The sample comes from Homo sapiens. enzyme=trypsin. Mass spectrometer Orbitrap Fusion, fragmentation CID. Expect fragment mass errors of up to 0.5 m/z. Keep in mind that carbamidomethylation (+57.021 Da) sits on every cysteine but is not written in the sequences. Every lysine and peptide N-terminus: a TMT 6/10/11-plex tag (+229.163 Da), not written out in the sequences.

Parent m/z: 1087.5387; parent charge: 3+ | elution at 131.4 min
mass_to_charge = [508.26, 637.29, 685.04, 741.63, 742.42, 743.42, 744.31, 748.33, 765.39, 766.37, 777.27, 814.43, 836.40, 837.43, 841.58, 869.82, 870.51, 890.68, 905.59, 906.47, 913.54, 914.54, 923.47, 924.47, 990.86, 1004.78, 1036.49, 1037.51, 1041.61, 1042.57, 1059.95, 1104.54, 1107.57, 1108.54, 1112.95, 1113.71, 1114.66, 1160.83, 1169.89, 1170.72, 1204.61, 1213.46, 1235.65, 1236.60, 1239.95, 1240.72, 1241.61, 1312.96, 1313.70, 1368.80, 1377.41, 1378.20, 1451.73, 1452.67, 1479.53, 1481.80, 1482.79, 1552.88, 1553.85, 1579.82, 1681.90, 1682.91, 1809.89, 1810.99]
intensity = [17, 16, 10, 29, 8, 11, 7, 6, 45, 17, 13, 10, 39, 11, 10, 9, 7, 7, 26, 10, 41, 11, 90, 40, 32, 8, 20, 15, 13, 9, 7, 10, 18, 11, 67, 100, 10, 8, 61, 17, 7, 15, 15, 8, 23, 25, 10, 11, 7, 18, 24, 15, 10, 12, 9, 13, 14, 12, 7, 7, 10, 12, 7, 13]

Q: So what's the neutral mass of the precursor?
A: That works out to 3259.594 Da: (m/z − 1.00728) × 3.

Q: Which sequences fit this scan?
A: QQGAEAVQAQQLAEGASEQALSAQEGFER
Match confidence: 99%

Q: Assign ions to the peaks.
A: y8 at 923.47; b20 2+ at 1112.95; b21 2+ at 1169.89; y6 at 765.39; b7 at 913.54; y8 isotope at 924.47; y7 at 836.40; b12 2+ at 741.63; b16 2+ at 905.59; b10 at 1240.72; b25 2+ at 1377.41; y9 at 1036.49; b11 at 1368.80; y10 at 1107.57; y6 isotope at 766.37; y4 at 508.26; y5 at 637.29; y11 at 1235.65; y9 isotope at 1037.51; b22 2+ at 1213.46; b12 isotope at 1482.79; b12 at 1481.80; b8 at 1041.61; y28 2+ at 1452.67; b13 at 1552.88; b14 isotope at 1682.91; b24 2+ at 1312.96; y7 isotope at 837.43; y10 isotope at 1108.54; b7 isotope at 914.54; b5 at 743.42; b14 2+ at 841.58; b11 2+ at 685.04; b6 at 814.43; y13 at 1451.73; b10 isotope at 1241.61; b14 at 1681.90; b27 2+ at 1479.53; b8 isotope at 1042.57; b18-H2O 2+ at 1004.78; y11 isotope at 1236.60; b21-H2O 2+ at 1160.83; y17 2+ at 890.68; b16 at 1809.89; b13 isotope at 1553.85; y15 at 1579.82; y6-NH3 at 748.33

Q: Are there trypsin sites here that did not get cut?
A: None were missed.

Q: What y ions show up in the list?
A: y4, y5, y6, y7, y8, y9, y10, y11, y13, y15, y17 and y28.